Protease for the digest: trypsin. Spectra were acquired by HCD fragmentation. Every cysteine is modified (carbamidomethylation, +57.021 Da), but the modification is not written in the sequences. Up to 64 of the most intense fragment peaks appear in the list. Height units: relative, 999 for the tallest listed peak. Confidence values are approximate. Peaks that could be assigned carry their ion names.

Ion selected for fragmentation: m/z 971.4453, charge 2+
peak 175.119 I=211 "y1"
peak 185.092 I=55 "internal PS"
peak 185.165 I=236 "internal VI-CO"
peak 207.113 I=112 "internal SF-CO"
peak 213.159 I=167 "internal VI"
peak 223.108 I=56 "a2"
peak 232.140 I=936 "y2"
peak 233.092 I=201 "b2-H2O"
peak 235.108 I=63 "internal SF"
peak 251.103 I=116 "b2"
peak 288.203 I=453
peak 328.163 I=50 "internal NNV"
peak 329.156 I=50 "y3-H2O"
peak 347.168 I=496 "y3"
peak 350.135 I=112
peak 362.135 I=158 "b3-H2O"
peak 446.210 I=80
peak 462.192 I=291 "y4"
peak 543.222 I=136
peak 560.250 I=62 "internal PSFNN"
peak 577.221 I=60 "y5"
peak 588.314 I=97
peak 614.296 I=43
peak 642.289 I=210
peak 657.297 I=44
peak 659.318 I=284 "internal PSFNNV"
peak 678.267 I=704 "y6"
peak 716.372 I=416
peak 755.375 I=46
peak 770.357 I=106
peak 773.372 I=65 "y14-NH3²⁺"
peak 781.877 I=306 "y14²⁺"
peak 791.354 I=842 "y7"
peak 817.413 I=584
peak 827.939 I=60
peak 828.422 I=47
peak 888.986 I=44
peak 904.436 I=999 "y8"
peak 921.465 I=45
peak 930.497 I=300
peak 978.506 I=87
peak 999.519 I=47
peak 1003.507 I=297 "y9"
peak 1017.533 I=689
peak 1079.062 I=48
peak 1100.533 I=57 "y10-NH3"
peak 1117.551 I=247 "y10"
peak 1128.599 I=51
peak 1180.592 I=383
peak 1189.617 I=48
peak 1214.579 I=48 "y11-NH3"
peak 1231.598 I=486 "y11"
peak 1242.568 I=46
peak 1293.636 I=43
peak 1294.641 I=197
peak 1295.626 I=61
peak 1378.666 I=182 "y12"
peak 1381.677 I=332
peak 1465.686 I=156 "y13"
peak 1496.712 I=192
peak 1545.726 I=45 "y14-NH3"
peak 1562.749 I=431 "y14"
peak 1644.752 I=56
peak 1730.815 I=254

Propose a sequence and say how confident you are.
YSEPSFNNVIITDDN[+0.9840]GR
P(correct): 0.99

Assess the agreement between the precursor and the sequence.
The error is +0.4 ppm, given a calculated m/z of 971.4449.

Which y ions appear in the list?
y1, y2, y3, y4, y5, y6, y7, y8, y9, y10, y11, y12, y13 and y14.

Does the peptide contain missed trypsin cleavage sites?
No, none.